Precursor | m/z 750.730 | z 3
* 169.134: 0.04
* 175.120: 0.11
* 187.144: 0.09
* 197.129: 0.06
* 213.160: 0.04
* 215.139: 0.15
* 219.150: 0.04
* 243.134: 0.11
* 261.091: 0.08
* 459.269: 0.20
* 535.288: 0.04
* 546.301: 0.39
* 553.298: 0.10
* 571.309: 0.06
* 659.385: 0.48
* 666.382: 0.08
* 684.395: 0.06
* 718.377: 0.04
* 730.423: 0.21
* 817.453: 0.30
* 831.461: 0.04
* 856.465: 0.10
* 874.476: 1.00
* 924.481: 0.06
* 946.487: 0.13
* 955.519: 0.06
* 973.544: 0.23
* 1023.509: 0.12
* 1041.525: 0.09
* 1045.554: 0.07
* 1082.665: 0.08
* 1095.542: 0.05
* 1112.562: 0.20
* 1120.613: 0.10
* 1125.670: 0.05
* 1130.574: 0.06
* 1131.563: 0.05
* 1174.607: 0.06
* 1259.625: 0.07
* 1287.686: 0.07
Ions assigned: {"y1 +R": 175.120, "y4 +GNI": 459.269, "y5 +S": 546.301, "y6 +I": 659.385, "y7 +A": 730.423, "y8 +S": 817.453, "y9 +G": 874.476, "y10 +V": 973.544, "y11 +F": 1120.613, "b2 +EL": 243.134, "b5 +LNT": 571.309, "b6 +I": 684.395, "b11": 1130.574, "y9-H2O": 856.465, "b5-H2O": 553.298, "b6-H2O": 666.382, "b10-H2O": 1041.525, "b11-H2O": 1112.562, "b12-H2O": 1259.625, "a2": 215.139}
Plausible peptides:
  ELLNTISNSSAFVGSAISGNIR - 0.99
Chemical formula: C96H160N28O34
Theoretical neutral mass: 2249.1652 Da
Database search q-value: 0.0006
Taxon: Enterobacter cloacae
Measured neutral mass: 2249.168 Da

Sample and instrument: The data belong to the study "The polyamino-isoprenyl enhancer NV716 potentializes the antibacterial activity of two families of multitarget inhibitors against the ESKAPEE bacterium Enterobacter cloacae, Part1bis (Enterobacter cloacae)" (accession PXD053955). organism=Enterobacter cloacae. Digestion was done with trypsin. The experiment used Q Exactive Plus as its mass spectrometer. Peaks come from MaxQuant's processed lists, in which most multiply charged fragments are given as 1+.